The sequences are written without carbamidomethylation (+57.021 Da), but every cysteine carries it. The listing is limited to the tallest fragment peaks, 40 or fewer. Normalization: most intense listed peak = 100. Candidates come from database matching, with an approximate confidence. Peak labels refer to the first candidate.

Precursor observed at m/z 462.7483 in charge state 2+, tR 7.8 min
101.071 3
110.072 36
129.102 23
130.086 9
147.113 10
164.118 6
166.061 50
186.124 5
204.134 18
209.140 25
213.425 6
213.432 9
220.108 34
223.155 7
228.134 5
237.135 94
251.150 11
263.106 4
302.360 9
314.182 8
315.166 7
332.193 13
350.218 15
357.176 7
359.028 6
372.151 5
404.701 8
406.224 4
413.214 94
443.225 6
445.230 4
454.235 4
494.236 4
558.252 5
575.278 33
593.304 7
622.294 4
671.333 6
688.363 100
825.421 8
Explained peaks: 147.113 [y1+ +K], 204.134 [y2+ +G], 332.193 [y3+ +Q], 575.278 [y5+ +NE], 688.363 [y6+ +L], 825.421 [y7+ +H], 413.214 [y7++], 237.135 [b2+ +VH], 350.218 [b3+ +L], 593.304 [b5+ +NE], 129.102 [y1-H2O+], 130.086 [y1-NH3+], 186.124 [y2-H2O+], 314.182 [y3-H2O+], 315.166 [y3-NH3+], 443.225 [y4-H2O+], 558.252 [y5-NH3+], 671.333 [y6-NH3+], 404.701 [y7-NH3++], 209.140 [a2+], 454.235 [precursor-NH3++], 223.155 [int HL-CO], 228.134 [int LN], 251.150 [int HL], 357.176 [int LNE], 372.151 [int NEQ], 494.236 [int HLNE], 101.071 [imm. Q], 110.072 [imm. H]
Putative IDs:
* VHLNEQGK, probability 99%
Mods: none; Molecular formula: C39H65N13O13; Monoisotopic mass: 923.4825 Da; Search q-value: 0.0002; Taxon: Legionella pneumophila; Measured neutral mass: 923.482 Da; Stretches of unproven order: N4-E5

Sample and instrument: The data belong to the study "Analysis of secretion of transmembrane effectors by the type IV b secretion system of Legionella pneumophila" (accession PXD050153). The sample was sourced from Legionella pneumophila. Peptides were produced with trypsin as the protease. Instrument used: Q Exactive. Fragmentation used: HCD.